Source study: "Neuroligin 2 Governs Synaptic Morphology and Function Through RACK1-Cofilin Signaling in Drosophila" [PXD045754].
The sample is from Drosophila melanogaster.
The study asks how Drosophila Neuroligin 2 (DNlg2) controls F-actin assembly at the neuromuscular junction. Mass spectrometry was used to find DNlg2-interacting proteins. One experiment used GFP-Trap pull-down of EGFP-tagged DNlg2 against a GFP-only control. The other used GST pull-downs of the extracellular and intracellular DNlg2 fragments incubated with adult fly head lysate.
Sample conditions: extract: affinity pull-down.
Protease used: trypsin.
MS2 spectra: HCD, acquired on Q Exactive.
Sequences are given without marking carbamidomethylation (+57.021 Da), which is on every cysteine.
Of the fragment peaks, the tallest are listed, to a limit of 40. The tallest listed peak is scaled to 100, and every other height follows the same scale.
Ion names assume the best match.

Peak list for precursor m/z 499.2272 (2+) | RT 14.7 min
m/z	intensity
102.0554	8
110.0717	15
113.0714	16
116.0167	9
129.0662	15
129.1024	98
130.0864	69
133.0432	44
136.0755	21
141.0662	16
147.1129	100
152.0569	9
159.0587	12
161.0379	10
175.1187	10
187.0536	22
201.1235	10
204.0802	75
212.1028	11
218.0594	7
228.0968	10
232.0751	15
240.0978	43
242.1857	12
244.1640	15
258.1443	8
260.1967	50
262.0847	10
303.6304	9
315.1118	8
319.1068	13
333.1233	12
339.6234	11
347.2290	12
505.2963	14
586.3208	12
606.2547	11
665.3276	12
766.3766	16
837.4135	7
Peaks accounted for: {"129.1024": "y1-H2O", "130.0864": "y1-NH3", "133.0432": "a1", "147.1129": "y1", "201.1235": "internal SL", "204.0802": "a2", "218.0594": "internal CG", "232.0751": "b2", "242.1857": "y2-H2O", "260.1967": "y2", "262.0847": "internal TC", "315.1118": "b3-H2O", "319.1068": "internal TCG", "333.1233": "b3", "347.2290": "y3", "505.2963": "y5", "665.3276": "y6", "766.3766": "y7", "837.4135": "y8"}
Plausible peptides:
#1 CATCGTSLK (near certain)
Modifications: only the fixed ones
Monoisotopic mass: 996.4369 Da
Error: +3.0 ppm
Matched intensity: 67%
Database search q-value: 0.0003
Observed mass: 996.440 Da